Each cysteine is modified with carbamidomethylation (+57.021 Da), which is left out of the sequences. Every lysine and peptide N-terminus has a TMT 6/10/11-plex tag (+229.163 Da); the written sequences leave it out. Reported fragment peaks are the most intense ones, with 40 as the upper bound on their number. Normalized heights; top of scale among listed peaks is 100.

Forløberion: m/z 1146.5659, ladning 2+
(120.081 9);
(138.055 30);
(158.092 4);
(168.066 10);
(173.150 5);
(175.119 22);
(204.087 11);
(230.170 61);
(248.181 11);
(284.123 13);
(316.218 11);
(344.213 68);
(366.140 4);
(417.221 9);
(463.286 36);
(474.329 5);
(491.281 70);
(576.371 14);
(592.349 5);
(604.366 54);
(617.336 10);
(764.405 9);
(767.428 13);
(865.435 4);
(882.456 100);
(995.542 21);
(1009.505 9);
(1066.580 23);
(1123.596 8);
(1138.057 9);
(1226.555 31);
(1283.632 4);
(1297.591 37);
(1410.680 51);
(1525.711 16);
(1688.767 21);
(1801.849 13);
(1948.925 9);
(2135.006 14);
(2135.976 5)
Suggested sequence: NFLYDIAGCSGTFTVQNR, 0.99
Modifications: only the fixed ones | Calculated mass: 2291.1208 Da | Explained intensity: 87% | Protein match: GMP synthase [glutamine-hydrolyzing] (GMPS, P49915) | Residues: 205-222 | Observed mass: 2291.117 Da | Residues the ladder does not order: S10-T12, T14-V15, Q16-N17
Assigned peaks: 882.456 is b5 | 491.281 is b2 | 344.213 is b1 | 230.170 is intact tag | 604.366 is b3 | 1410.680 is y13 | 1297.591 is y12 | 463.286 is a2 | 1226.555 is y11 | 1066.580 is b7 | 175.119 is y1 | 1688.767 is y15 | 995.542 is b6 | 1525.711 is y14 | 576.371 is a3 | 767.428 is b4 | 1801.849 is y16 | 316.218 is a1 | 617.336 is y5 | 1948.925 is y17 | 417.221 is y3 | 764.405 is y6 | 1138.057 is p-NH3++ | 1009.505 is y9 | 120.081 is imm. F | 1123.596 is b8 | 865.435 is b5-NH3 | 158.092 is y1-NH3 | 1283.632 is b9

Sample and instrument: Derived from Homo sapiens. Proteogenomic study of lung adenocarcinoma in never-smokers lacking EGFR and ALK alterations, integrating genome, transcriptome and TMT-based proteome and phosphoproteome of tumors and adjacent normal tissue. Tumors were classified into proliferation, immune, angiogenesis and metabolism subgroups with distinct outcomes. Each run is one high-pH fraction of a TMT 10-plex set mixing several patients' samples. Sample details: material: lung tissue; clinical group: never-smoker lung adenocarcinoma without EGFR or ALK alteration; extract: tryptic peptides, high-pH reversed-phase fraction, global proteome; fraction: 18. Proteins were subjected to digestion with trypsin. Instrument: Q Exactive (fragmentation by HCD).